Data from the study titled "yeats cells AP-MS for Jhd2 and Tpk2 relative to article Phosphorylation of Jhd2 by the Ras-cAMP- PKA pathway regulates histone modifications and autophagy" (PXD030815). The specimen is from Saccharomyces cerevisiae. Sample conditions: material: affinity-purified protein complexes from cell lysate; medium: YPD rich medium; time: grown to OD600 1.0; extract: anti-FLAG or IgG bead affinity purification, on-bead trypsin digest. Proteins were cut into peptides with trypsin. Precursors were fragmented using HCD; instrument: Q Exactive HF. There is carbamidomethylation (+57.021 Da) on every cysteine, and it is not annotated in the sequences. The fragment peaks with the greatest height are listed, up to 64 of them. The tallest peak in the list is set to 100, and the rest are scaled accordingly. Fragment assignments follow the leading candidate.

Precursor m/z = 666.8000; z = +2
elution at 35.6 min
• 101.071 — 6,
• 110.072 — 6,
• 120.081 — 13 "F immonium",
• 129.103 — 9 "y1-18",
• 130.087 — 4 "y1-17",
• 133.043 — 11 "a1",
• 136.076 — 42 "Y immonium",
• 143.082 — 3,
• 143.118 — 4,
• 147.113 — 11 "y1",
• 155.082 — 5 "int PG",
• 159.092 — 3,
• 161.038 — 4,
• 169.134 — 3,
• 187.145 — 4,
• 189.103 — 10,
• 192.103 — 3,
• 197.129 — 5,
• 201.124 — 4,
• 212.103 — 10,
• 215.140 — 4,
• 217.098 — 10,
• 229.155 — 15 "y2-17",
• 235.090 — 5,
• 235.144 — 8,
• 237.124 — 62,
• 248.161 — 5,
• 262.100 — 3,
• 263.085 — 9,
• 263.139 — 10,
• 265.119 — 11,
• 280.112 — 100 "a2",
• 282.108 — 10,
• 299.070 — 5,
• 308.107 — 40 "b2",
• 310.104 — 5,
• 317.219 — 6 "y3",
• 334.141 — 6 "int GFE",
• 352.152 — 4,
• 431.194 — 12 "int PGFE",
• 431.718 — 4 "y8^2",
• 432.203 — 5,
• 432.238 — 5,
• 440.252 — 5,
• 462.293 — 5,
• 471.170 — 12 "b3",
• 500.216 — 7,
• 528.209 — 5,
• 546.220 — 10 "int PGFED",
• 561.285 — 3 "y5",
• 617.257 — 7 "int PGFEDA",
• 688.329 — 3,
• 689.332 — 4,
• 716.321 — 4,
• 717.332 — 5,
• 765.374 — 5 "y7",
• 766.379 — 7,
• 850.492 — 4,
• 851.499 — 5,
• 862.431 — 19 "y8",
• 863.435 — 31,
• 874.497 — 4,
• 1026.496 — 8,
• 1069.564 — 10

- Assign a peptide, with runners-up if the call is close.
  * CFYPGFEDAVK (near certain, 99%)

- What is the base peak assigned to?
  The peak at m/z 280.112 comes from a2, that is, the first 2 residues (CF), charge 1+, minus CO.